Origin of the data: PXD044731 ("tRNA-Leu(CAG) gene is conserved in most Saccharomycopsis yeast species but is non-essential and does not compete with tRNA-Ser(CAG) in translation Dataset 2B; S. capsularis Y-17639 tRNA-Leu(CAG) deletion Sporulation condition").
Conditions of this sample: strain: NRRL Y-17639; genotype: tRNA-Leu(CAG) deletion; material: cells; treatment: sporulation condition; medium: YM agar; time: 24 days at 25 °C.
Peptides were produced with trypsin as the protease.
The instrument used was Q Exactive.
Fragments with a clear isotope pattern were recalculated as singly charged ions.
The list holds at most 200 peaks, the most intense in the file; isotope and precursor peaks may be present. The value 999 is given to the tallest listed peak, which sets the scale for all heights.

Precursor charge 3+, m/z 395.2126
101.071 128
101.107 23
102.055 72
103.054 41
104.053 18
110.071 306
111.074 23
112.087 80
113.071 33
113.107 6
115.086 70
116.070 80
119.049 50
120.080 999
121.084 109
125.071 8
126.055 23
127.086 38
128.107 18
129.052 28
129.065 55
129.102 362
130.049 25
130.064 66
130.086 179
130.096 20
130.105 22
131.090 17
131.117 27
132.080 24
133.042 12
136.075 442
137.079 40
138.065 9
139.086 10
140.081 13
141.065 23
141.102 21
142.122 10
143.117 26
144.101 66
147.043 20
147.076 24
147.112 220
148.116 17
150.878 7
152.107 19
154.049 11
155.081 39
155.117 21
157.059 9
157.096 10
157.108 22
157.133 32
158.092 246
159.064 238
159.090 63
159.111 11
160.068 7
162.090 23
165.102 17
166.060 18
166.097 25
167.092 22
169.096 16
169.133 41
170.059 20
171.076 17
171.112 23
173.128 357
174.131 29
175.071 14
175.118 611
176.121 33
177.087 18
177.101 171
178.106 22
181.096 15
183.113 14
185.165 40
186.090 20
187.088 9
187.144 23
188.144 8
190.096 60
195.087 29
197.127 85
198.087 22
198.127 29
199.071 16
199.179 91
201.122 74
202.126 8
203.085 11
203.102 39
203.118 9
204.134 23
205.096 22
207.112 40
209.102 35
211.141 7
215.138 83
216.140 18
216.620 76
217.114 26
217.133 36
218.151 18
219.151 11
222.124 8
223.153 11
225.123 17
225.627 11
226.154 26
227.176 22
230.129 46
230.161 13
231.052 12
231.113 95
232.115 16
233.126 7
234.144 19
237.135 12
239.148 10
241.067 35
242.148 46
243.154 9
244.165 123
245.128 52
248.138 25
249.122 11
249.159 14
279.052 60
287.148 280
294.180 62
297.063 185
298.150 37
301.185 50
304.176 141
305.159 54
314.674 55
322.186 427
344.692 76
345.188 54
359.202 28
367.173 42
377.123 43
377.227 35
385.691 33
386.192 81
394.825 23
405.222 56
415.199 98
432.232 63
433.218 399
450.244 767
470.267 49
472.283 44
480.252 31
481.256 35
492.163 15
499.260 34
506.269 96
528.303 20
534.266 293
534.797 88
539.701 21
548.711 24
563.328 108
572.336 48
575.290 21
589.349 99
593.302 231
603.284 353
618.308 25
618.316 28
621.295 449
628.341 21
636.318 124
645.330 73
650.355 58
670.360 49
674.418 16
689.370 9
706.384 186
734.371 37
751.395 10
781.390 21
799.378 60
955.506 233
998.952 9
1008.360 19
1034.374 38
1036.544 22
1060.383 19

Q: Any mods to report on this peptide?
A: No, nothing to report.

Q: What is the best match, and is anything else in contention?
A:
- FRTESLQFR: 0.99

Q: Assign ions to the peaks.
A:
- 120.080: F immonium
- 450.244: y3
- 175.118: y1
- 621.295: b5
- 322.186: y2
- 433.218: y3-NH3
- 173.128: SL-CO internal
- 603.284: b5-H2O
- 534.266: b4
- 287.148: b2-NH3
- 158.092: y1-NH3
- 593.302: a5
- 706.384: a6
- 304.176: b2
- 101.071: Q immonium
- 121.084: F immonium M+1
- 563.328: y4
- 506.269: a4
- 112.087: R-NH3 immonium
- 201.122: SL internal
- 102.055: E immonium
- 432.232: y3-H2O
- 650.355: y5
- 405.222: b3
- 305.159: y2-NH3
- 242.148: LQ internal
- 734.371: b6
- 377.227: a3
- 176.121: y1 M+1
- 174.131: SL-CO internal M+1
- 217.114: y3-NH3^2
- 1036.544: y8
- 157.108: y1-H2O
- 183.113: SL-H2O internal
- 203.118: b3^2
- 243.154: LQ internal M+1
- 202.126: SL internal M+1

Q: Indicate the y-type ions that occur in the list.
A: y1, y2, y3, y4, y5 and y8.